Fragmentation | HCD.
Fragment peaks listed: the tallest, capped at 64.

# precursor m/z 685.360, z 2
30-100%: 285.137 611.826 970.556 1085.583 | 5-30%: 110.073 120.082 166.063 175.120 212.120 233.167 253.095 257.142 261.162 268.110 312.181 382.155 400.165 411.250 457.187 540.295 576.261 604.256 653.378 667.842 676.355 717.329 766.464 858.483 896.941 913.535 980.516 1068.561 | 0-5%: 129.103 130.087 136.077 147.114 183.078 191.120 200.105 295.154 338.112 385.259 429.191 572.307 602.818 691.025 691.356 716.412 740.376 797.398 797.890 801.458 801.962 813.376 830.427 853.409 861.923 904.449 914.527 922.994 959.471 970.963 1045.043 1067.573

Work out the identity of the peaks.
175.120 -> y_1 +R, 312.181 -> y_2 +H, 411.250 -> y_3 +V, 540.295 -> y_4 +E, 653.378 -> y_5 +L, 766.464 -> y_6 +L, 913.535 -> y_7 +F, 970.556 -> y_8 +G, 1085.583 -> y_9 +D, 611.826 -> y_10^2 +H, 285.137 -> b_2 +FH, 400.165 -> b_3 +D, 457.187 -> b_4 +G, 604.256 -> b_5 +F, 830.427 -> b_7 +LL, 959.471 -> b_8 +E, 295.154 -> y_2-17, 1067.573 -> y_9-18, 1068.561 -> y_9-17, 602.818 -> y_10-18^2, 382.155 -> b_3-18, 257.142 -> a_2, 429.191 -> a_4, 576.261 -> a_5, 676.355 -> prec-18^2, 233.167 -> FL-28 internal, 253.095 -> HD internal, 261.162 -> FL internal, 110.073 -> immonium H, 120.082 -> immonium F

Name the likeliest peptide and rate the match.
FHDGFLLEVHR
ID confidence: firm
Other possibilities: none close

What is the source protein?
Centrosomal protein of 76 kDa (CEP76, Q8TAP6), residues 160 to 170.

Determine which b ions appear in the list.
b2, b3, b4, b5, b7 and b8.